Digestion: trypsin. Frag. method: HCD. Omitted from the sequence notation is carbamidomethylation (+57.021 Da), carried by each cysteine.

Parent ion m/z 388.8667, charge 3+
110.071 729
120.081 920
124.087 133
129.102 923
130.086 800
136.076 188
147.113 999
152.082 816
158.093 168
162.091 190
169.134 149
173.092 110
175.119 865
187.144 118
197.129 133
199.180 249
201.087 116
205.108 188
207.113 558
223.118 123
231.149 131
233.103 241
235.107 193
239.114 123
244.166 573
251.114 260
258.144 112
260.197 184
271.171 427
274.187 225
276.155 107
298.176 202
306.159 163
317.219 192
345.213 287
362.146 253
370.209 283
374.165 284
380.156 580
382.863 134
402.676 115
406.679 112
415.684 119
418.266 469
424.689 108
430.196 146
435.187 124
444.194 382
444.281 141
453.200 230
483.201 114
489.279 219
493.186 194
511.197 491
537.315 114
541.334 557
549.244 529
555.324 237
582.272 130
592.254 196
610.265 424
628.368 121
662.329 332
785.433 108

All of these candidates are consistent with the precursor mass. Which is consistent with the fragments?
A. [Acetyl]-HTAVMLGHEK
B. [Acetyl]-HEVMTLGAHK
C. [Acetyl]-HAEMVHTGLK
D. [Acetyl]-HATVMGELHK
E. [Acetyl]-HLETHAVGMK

Candidate C, [Acetyl]-HAEMVHTGLK. Counting the matched b and y ions gives 4 for A, 1 for B, 13 for C, 3 for D and 1 for E.

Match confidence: 99%
Ions assigned: 147.113 = y1, 129.102 = y1-H2O, 152.082 = a1, 130.086 = y1-NH3, 110.071 = immonium H, 380.156 = b3, 511.197 = b4, 418.266 = y4, 610.265 = b5, 444.194 = b8-H2O++, 374.165 = b6++, 251.114 = b2, 362.146 = b3-H2O, 233.103 = b2-H2O, 555.324 = y5, 453.200 = b8++, 592.254 = b5-H2O, 493.186 = b4-H2O, 317.219 = y3, 260.197 = y2, 382.863 = parent-H2O+++, 582.272 = a5, 223.118 = a2, 239.114 = HT internal, 415.684 = b7-H2O++, 201.087 = AE internal, 483.201 = a4, 537.315 = y5-H2O, 173.092 = AE-CO internal, 424.689 = b7++, 785.433 = y7